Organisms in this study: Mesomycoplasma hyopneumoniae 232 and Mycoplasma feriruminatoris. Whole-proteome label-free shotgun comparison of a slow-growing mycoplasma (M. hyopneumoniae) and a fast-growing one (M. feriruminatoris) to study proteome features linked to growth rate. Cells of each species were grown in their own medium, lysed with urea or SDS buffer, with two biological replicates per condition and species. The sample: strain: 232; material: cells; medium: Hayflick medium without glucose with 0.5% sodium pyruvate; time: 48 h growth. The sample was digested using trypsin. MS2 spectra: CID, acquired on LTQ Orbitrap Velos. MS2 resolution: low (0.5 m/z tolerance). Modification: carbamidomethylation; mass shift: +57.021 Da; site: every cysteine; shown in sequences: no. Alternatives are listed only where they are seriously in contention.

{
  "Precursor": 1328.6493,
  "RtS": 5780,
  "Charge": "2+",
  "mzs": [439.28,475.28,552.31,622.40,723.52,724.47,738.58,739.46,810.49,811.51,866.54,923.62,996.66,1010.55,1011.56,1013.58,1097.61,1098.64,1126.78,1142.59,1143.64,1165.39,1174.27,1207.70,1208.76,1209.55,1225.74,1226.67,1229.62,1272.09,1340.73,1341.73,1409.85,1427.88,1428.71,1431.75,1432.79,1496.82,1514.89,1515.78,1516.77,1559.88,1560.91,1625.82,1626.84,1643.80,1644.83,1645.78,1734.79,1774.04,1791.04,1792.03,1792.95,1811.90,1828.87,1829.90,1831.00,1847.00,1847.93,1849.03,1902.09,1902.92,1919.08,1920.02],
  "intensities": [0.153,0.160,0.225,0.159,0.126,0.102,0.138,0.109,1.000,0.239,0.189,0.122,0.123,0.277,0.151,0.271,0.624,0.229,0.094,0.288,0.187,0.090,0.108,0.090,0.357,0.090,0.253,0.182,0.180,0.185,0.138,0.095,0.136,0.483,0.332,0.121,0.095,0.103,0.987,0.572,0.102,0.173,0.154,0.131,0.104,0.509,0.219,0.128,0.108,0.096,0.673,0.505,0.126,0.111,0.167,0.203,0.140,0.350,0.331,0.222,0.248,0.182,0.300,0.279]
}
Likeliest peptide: NPVQIWQFESSDQSSISTFSQLK
Match confidence: near certain, 99%
PTMs: none
Theoretical neutral mass: 2655.2817 Da
Precursor error: +0.9 ppm
Intensity explained: 81%
Protein: P60-like lipoprotein (mhp364, Q600U0)
Protein positions: 221-243
Species: Mesomycoplasma hyopneumoniae
Stretches of unproven order: N1-Q4, S20-K23
Interpreted peaks: 439.28 b_4; 475.28 y_4; 552.31 b_5; 622.40 y_5; 723.52 y_6; 738.58 b_6; 810.49 y_7; 811.51 y_7 iso1; 866.54 b_7; 923.62 y_8; 996.66 b_8-NH3; 1010.55 y_9; 1011.56 y_9 iso1; 1013.58 b_8; 1097.61 y_10; 1098.64 y_10 iso1; 1142.59 b_9; 1143.64 b_9 iso1; 1207.70 y_11-H2O; 1225.74 y_11; 1226.67 y_11 iso1; 1229.62 b_10; 1340.73 y_12; 1341.73 y_12 iso1; 1427.88 y_13; 1428.71 y_13 iso1; 1431.75 b_12; 1432.79 b_12 iso1; 1496.82 y_14-H2O; 1514.89 y_14; 1515.78 y_14 iso1; 1559.88 b_13; 1560.91 b_13 iso1; 1625.82 y_15-H2O; 1626.84 y_15-H2O iso1; 1643.80 y_15; 1644.83 y_15 iso1; 1791.04 y_16; 1792.03 y_16 iso1; 1828.87 b_16-H2O; 1847.00 b_16; 1847.93 b_16 iso1; 1919.08 y_17; 1920.02 y_17 iso1